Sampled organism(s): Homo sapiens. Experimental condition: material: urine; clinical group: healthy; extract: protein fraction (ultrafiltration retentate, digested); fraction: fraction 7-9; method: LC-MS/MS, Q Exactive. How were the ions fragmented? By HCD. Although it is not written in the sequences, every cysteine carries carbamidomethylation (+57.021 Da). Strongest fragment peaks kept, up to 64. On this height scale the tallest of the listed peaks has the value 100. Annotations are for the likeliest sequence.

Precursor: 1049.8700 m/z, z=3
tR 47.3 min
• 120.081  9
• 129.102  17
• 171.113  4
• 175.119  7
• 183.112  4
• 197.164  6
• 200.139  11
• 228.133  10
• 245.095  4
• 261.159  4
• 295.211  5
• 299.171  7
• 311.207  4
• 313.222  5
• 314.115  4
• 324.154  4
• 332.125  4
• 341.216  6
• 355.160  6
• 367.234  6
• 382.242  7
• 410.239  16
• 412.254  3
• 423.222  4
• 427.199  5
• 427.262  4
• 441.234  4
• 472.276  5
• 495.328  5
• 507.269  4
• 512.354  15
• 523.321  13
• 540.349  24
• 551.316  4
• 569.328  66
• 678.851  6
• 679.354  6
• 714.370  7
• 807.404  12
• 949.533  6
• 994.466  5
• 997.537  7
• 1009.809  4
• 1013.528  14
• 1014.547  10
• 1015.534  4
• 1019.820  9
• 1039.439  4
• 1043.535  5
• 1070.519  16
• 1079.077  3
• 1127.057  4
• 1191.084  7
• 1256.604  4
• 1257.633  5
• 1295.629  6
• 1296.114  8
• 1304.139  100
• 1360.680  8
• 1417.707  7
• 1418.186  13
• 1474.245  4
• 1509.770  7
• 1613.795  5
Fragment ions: 1304.139 = y20(2+); 540.349 = b5; 1070.519 = y16(2+); 410.239 = b4-NH3; 512.354 = a5; 523.321 = b5-NH3; 807.404 = y12(2+); 200.139 = b2; 228.133 = int LN; 120.081 = Imm-F; 1360.680 = y21(2+); 1191.084 = y18(2+); 1509.770 = y24(2+); 175.119 = y1; 299.171 = int ALN; 1417.707 = y22(2+); 1295.629 = y20-NH3(2+); 341.216 = int LNI; 355.160 = int PEQ; 313.222 = b3; 295.211 = b3-H2O; 1613.795 = y12; 1043.535 = precursor-H2O(3+); 1474.245 = y23(2+); 183.112 = b2-NH3; 261.159 = int FL; 1127.057 = y17(2+); 427.262 = b4; 412.254 = int ALNI
Possible sequences:
- KALNIPEQLPQWDMCNFLVNLQYRR selected as M+1 - 0.90
Modified residues: only the fixed ones; Formula: C141H220N40O38S2; Calculated monoisotopic mass: 3145.5954 Da; Matched intensity: 55%; Bonds covered: 10 of 24; Protein match: Lysosomal protective protein (CTSA, P10619); Organism: Homo sapiens; Measured neutral mass: 3146.588 Da (M+1 peak); Order not fixed by the main ion series: P6-E7, P10-D13, M14-R24